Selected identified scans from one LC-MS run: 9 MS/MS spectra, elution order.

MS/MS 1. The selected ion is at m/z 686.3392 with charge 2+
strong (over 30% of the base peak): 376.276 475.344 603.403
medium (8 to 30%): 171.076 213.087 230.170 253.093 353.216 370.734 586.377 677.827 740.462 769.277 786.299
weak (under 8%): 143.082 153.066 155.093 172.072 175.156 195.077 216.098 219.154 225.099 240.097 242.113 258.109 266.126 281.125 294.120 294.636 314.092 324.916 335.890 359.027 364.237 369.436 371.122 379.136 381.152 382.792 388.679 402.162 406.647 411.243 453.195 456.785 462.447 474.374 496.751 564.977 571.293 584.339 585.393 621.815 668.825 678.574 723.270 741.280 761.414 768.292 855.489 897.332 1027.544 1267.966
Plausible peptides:
1. (ac)-STNGDDHQVK(tmt): 99%
Mods: acetylation on the N-terminus and a TMT 6/10/11-plex tag on K10 | Chemical formula: C53[13C]4H91N16[15N]O22 | Matched intensity: 71% | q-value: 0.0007 | Protein: Antiviral innate immune response effector IFIT1 (IFIT1, P09914) | Residues: 2-11 | Residues the ladder does not order: none
Explained peaks: 172.072 internal NG; 213.087 b2-H2O; 216.098 internal TN; 225.099 internal DH-CO; 230.170 intact tag; 253.093 internal DH; 266.126 internal HQ; 376.276 y1; 381.152 internal DHQ; 402.162 b4; 475.344 y2; 571.293 y8²⁺; 585.393 y3-H2O; 586.377 y3-NH3; 603.403 y3; 621.815 y9²⁺; 677.827 p-NH3²⁺; 740.462 y4; 741.280 a7; 769.277 b7; 855.489 y5; 897.332 b8; 1027.544 y7

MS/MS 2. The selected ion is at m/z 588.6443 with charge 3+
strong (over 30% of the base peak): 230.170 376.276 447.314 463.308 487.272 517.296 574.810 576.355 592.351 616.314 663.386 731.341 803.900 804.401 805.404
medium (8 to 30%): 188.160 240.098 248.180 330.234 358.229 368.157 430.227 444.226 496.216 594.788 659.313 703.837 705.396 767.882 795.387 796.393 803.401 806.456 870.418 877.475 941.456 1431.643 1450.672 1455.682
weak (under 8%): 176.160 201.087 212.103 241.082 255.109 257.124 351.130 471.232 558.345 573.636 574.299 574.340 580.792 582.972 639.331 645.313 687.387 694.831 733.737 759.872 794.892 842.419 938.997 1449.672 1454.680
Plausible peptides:
1. (tmt)-QEEDRATEEAK(tmt): 99%
Mods: a TMT 6/10/11-plex tag on the N-terminus and a TMT 6/10/11-plex tag on K11 | Chemical formula: C67[13C]8H124N18[15N]2O28 | Matched intensity: 47% | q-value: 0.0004 | Protein: CapZ-interacting protein (RCSD1, Q6JBY9) | Residues: 249-259 | Residues the ladder does not order: A6-T7
Explained peaks: 201.087 internal EA; 230.170 intact tag; 330.234 a1; 358.229 b1; 376.276 y1; 444.226 b5²⁺; 447.314 y2; 471.232 b6-NH3²⁺; 487.272 b2; 517.296 y7²⁺; 558.345 y3-H2O; 574.810 y8²⁺; 576.355 y3; 582.972 p-NH3³⁺; 594.788 b8²⁺; 616.314 b3; 639.331 y9²⁺; 659.313 b9²⁺; 687.387 y4-H2O; 694.831 b10²⁺; 705.396 y4; 731.341 b4; 870.418 b5-NH3; 877.475 y6; 941.456 b6-NH3

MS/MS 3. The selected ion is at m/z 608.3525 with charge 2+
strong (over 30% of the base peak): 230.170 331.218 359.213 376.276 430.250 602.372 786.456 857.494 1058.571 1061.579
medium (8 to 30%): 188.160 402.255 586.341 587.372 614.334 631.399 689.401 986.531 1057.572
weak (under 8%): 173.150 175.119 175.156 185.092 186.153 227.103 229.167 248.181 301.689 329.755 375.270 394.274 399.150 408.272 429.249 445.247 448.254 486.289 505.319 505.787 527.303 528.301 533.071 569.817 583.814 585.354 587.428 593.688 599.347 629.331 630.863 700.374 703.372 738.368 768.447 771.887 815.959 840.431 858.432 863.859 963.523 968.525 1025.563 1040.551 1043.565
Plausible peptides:
1. (tmt)-EAPSPEK(tmt): 99%
Mods: a TMT 6/10/11-plex tag on the N-terminus and a TMT 6/10/11-plex tag on K7 | Chemical formula: C48[13C]8H92N10[15N]2O17 | Matched intensity: 70% | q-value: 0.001 | Protein: Unconventional myosin-IXb (MYO9B, Q13459) | Residues: 1119-1125 | Residues the ladder does not order: none
Explained peaks: 185.092 internal PS; 227.103 internal PE; 230.170 intact tag; 331.218 a1; 359.213 b1; 376.276 y1; 402.255 a2; 429.249 y6²⁺; 430.250 b2; 505.319 y2; 527.303 b3; 586.341 a4; 599.347 p-H2O²⁺; 602.372 y3; 614.334 b4; 689.401 y4; 768.447 y5-H2O; 786.456 y5; 840.431 b6; 857.494 y6

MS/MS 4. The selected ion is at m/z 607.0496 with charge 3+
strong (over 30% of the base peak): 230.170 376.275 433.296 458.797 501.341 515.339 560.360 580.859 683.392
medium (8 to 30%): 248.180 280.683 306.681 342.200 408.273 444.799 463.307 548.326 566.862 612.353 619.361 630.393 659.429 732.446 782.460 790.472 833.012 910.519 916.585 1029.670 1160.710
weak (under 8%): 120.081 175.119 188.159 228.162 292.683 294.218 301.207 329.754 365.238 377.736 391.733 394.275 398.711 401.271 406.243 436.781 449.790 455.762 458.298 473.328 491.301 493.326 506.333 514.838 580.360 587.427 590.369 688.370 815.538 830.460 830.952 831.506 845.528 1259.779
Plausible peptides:
1. (tmt)-K(tmt)VETLMVPSK(tmt): 99%
Mods: a TMT 6/10/11-plex tag on the N-terminus, a TMT 6/10/11-plex tag on K1 and a TMT 6/10/11-plex tag on K10 | Chemical formula: C74[13C]12H150N15[15N]3O21S | Matched intensity: 55% | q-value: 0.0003 | Protein: Kinectin (KTN1, Q86UP2) | Residues: 180-189 | Residues the ladder does not order: V2-E3
Explained peaks: 230.170 intact tag; 280.683 y3²⁺; 294.218 b1²⁺; 376.275 y1; 408.273 b3²⁺; 449.790 b4-H2O²⁺; 458.797 b4²⁺; 463.307 y2; 506.333 b5-H2O²⁺; 515.339 b5²⁺; 560.360 y3; 580.859 b6²⁺; 587.427 b1; 630.393 b7²⁺; 659.429 y4; 790.472 y5; 815.538 b3; 916.585 b4; 1029.670 b5; 1160.710 b6; 1259.779 b7

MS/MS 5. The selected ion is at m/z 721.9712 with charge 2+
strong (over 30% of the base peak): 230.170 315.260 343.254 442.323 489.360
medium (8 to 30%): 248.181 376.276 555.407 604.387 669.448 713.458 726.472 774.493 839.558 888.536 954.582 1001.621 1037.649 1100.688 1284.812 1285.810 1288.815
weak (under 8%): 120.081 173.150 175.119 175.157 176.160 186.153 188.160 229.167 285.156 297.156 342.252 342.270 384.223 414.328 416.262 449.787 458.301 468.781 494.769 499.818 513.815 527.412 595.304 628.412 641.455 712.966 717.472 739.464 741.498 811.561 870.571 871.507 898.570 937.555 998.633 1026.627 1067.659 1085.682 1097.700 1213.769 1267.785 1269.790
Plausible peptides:
1. (tmt)-IVLNGIDLK(tmt): 99%
Mods: a TMT 6/10/11-plex tag on the N-terminus and a TMT 6/10/11-plex tag on K9 | Chemical formula: C61[13C]8H121N13[15N]2O17 | Matched intensity: 76% | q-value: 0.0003 | Protein: UDP-N-acetylglucosamine--peptide N-acetylglucosaminyltransferase 110 kDa subunit (OGT, O15294) | Residues: 734-742 | Residues the ladder does not order: none
Explained peaks: 230.170 intact tag; 285.156 internal LNG; 315.260 a1; 343.254 b1; 376.276 y1; 384.223 internal VLNG; 414.328 a2; 442.323 b2; 489.360 y2; 527.412 a3; 555.407 b3; 604.387 y3; 641.455 a4; 669.448 b4; 712.966 p-H2O²⁺; 713.458 p-NH3²⁺; 717.472 y4; 726.472 b5; 774.493 y5; 811.561 a6; 839.558 b6; 871.507 y6-NH3; 888.536 y6; 937.555 b7-NH3; 954.582 b7; 1001.621 y7; 1067.659 b8; 1100.688 y8
Probable co-eluting peptide: (tmt)-RLTVGAAQVPAQLLVGALR, charge 3, m/z 721.45; its peaks: 175.119 y1; 416.262 y4; 628.412 y6; 741.498 y7; 898.570 b7; 1026.627 b8; 1037.649 y10

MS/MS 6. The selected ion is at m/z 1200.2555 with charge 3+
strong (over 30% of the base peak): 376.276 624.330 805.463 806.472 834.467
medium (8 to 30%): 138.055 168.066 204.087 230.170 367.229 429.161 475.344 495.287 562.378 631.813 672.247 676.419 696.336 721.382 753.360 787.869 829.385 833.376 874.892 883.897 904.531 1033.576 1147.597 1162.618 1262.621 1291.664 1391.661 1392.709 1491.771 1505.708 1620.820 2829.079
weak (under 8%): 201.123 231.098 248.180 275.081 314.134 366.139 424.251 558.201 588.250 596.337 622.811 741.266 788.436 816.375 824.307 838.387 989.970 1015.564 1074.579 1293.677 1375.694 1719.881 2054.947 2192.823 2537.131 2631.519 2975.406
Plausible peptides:
1. (tmt)-HGAEPLPSEDENC(cam)TLVEVTEEEVENSVK(tmt): 99%
Mods: a TMT 6/10/11-plex tag on the N-terminus, carbamidomethylation on C13 and a TMT 6/10/11-plex tag on K28 | Chemical formula: C146[13C]8H246N36[15N]2O58S | Matched intensity: 82% | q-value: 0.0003 | Protein: Calcium/calmodulin-dependent protein kinase kinase 2 (CAMKK2, Q96RR4) | Residues: 449-476 | Residues the ladder does not order: P7-E9
Explained peaks: 201.123 internal VT; 230.170 intact tag; 231.098 internal TE; 275.081 internal NC(cam); 314.134 internal PSE; 367.229 b1; 376.276 y1; 424.251 b2; 429.161 internal PSED; 475.344 y2; 495.287 b3; 558.201 internal PSEDE; 562.378 y3; 596.337 a4; 622.811 b10-H2O²⁺; 624.330 b4; 631.813 b10²⁺; 672.247 internal PSEDEN; 676.419 y4; 696.336 b11²⁺; 721.382 b5; 753.360 b12²⁺; 788.436 y5-NH3; 805.463 y5; 806.472 a6; 833.376 b13²⁺; 834.467 b6; 874.892 b14-H2O²⁺; 883.897 b14²⁺; 904.531 y6; 989.970 b16²⁺; 1015.564 y7-H2O; 1033.576 y7; 1147.597 b9; 1162.618 y8; 1262.621 b10; 1291.664 y9; 1391.661 b11; 1392.709 y10; 1491.771 y11; 1505.708 b12; 1620.820 y12; 1719.881 y13; 2975.406 y24

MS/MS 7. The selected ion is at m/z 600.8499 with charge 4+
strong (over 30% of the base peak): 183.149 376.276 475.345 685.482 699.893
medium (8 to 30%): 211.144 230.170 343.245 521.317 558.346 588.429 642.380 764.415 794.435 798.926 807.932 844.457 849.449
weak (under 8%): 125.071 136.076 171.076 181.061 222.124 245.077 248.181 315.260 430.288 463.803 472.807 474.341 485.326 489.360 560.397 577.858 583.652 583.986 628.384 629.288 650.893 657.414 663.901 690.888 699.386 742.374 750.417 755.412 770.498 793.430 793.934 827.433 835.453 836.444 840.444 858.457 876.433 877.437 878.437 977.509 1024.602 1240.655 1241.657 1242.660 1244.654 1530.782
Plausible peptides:
1. (tmt)-LSQVLRDLEDESTPIVK(tmt): 99%
Mods: a TMT 6/10/11-plex tag on the N-terminus and a TMT 6/10/11-plex tag on K17 | Chemical formula: C100[13C]8H184N24[15N]2O34 | Matched intensity: 79% | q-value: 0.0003 | Protein: Endoplasmic reticulum transmembrane helix translocase (ATP13A1, Q9HD20) | Residues: 934-950 | Residues the ladder does not order: L1-S2
Explained peaks: 183.149 internal PI-CO; 211.144 internal PI; 230.170 intact tag; 245.077 internal ED; 315.260 a1; 343.245 y4²⁺; 376.276 y1; 430.288 b2; 463.803 b6²⁺; 475.345 y2; 521.317 b7²⁺; 558.346 b3; 577.858 b8²⁺; 588.429 y3; 642.380 b9²⁺; 657.414 b4; 685.482 y4; 690.888 b10-H2O²⁺; 699.893 b10²⁺; 755.412 b11-H2O²⁺; 764.415 b11²⁺; 770.498 b5; 798.926 b12-H2O²⁺; 807.932 b12²⁺; 849.449 b13-H2O²⁺; 858.457 b13²⁺; 1024.602 b7-NH3

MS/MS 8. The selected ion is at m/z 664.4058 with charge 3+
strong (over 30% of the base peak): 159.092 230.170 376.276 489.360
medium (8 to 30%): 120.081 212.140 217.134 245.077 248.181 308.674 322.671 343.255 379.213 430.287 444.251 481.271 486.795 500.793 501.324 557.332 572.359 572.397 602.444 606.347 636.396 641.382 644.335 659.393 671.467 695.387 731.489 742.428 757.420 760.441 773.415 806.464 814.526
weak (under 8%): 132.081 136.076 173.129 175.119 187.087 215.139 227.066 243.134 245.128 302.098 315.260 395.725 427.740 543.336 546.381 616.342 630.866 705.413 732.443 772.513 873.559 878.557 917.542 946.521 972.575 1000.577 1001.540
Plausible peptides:
1. (tmt)-FREQPLLFELLK(tmt): 99%
Mods: a TMT 6/10/11-plex tag on the N-terminus and a TMT 6/10/11-plex tag on K12 | Chemical formula: C90[13C]8H157N19[15N]2O22 | Matched intensity: 39% | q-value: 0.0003 | Protein: Integrator complex subunit 5 (INTS5, Q6P9B9) | Residues: 851-862 | Residues the ladder does not order: F1-Q4
Explained peaks: 120.081 F immonium; 230.170 intact tag; 376.276 y1; 395.725 b4²⁺; 444.251 b5²⁺; 489.360 y2; 500.793 b6²⁺; 557.332 b7²⁺; 602.444 y3; 630.866 b8²⁺; 695.387 b9²⁺; 731.489 y4; 773.415 b4-NH3; 878.557 y5; 1000.577 b6

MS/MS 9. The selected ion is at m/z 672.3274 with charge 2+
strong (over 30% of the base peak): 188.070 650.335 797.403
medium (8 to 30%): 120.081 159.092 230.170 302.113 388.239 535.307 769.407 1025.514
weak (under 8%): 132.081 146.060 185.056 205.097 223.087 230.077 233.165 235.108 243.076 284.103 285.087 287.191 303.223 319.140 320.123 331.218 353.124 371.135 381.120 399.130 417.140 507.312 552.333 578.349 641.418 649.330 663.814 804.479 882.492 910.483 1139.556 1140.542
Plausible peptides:
1. (tmt)-TGFDFLDNW: 99%
Mods: a TMT 6/10/11-plex tag on the N-terminus | Chemical formula: C61[13C]4H87N12[15N]O18 | Matched intensity: 75% | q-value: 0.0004 | Protein: Uncharacterized protein C1orf198 (C1orf198, Q9H425) | Residues: 319-327 | Residues the ladder does not order: none
Explained peaks: 120.081 F immonium; 159.092 W immonium; 205.097 y1; 230.077 internal DN; 230.170 intact tag; 302.113 y2-NH3; 303.223 a1; 319.140 y2; 320.123 internal GFD; 331.218 b1; 388.239 b2; 417.140 y3-NH3; 507.312 a3; 535.307 b3; 650.335 b4; 663.814 p-NH3²⁺; 769.407 a5; 797.403 b5; 882.492 a6; 910.483 b6; 1025.514 b7; 1139.556 b8

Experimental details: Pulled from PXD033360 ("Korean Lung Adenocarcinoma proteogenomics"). Organism: Homo sapiens. Conditions of this sample: material: lung tissue; clinical group: never-smoker lung adenocarcinoma without EGFR or ALK alteration; extract: tryptic peptides, high-pH reversed-phase fraction, global proteome; fraction: 22. The proteins had been digested by trypsin. The spectra come from Q Exactive, and fragmentation was by HCD.